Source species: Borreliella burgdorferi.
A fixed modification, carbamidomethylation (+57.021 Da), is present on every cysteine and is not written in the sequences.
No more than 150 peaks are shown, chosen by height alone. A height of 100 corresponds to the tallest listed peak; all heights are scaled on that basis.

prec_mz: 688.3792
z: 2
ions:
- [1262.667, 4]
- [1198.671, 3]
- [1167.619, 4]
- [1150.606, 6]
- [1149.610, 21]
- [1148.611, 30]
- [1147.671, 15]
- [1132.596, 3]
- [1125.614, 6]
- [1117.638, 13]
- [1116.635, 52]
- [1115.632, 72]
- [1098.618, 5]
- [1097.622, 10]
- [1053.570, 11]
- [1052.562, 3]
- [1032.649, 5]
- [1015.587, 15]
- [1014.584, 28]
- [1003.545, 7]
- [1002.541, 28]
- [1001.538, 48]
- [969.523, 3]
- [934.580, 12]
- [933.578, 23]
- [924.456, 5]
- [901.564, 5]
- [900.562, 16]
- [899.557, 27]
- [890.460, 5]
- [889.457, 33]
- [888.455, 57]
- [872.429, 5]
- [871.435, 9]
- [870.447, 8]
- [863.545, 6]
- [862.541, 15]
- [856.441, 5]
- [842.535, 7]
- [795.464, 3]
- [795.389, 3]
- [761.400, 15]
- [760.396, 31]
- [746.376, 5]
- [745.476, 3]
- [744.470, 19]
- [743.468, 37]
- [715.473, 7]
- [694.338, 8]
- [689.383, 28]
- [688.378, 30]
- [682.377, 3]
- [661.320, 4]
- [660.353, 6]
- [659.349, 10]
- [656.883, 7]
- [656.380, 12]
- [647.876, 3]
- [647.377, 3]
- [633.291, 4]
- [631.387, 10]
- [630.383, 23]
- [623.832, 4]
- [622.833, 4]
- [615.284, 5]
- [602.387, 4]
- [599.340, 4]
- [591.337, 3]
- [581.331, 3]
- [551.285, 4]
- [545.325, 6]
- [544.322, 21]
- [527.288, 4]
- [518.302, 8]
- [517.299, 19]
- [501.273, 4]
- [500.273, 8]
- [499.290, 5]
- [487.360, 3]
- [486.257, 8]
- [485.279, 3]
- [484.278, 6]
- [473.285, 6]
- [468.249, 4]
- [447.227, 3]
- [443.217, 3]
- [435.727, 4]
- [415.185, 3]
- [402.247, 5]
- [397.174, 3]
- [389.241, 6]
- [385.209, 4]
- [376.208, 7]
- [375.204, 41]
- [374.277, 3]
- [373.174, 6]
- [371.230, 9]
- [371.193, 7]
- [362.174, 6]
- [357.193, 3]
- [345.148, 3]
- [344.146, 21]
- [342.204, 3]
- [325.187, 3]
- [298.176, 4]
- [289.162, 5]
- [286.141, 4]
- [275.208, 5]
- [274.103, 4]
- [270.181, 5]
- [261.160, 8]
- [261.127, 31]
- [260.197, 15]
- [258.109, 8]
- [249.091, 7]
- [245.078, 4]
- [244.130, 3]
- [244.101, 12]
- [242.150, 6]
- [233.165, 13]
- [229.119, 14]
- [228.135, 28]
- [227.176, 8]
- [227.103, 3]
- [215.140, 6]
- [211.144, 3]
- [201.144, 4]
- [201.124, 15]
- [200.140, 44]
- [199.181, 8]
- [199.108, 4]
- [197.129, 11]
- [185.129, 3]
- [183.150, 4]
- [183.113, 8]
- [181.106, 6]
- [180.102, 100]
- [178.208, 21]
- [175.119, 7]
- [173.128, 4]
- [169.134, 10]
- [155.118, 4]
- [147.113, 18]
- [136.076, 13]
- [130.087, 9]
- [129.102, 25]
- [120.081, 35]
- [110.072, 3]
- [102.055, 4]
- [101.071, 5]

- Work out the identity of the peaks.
  147.113 is y1 +K, 260.197 is y2 +L, 389.241 is y3 +E, 517.299 is y4 +Q, 630.383 is y5 +L, 743.468 is y6 +L, 842.535 is y7 +V, 899.557 is y8 +G, 1014.584 is y9 +D, 1115.632 is y10 +T, 1262.667 is y11 +M(ox), 261.127 is b2 +LM(ox), 362.174 is b3 +T, 633.291 is b6 +DGV, 746.376 is b7 +L, 129.102 is y1-H2O, 130.087 is y1-NH3, 371.230 is y3-H2O, 499.290 is y4-H2O, 500.273 is y4-NH3, 1097.622 is y10-H2O, 1198.671 is y11-CH4SO, 622.833 is y11-H2O 2+, 197.129 is b2-CH4SO, 298.176 is b3-CH4SO, 615.284 is b6-H2O, 682.377 is b7-CH4SO, 795.464 is b8-CH4SO, 1052.562 is b10-CH4SO, 656.380 is prec-CH4SO 2+, 688.378 is prec 2+, 270.181 is int GVL, 274.103 is int TDG, 371.193 is int LQE, 373.174 is int TDGV, 385.209 is int DGVL, 484.278 is int LLQE, 101.071 is immonium Q, 102.055 is immonium E, 485.279 is int LLQE isotope, 501.273 is y4-NH3 isotope, 518.302 is y4 isotope, 631.387 is y5 isotope, 656.883 is prec-CH4SO 2+ isotope, 744.470 is y6 isotope, 745.476 is y6 2nd isotope, 900.562 is y8 isotope, 901.564 is y8 2nd isotope, 1015.587 is y9 isotope, 1098.618 is y10-H2O isotope, 1116.635 is y10 isotope, 1117.638 is y10 2nd isotope

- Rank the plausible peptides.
  LM(ox)TDGVLLQELK - almost certain, 99%

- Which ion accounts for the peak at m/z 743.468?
  That's y6 at m/z 743.468, in other words the last 6 residues (LLQELK), charge 1+.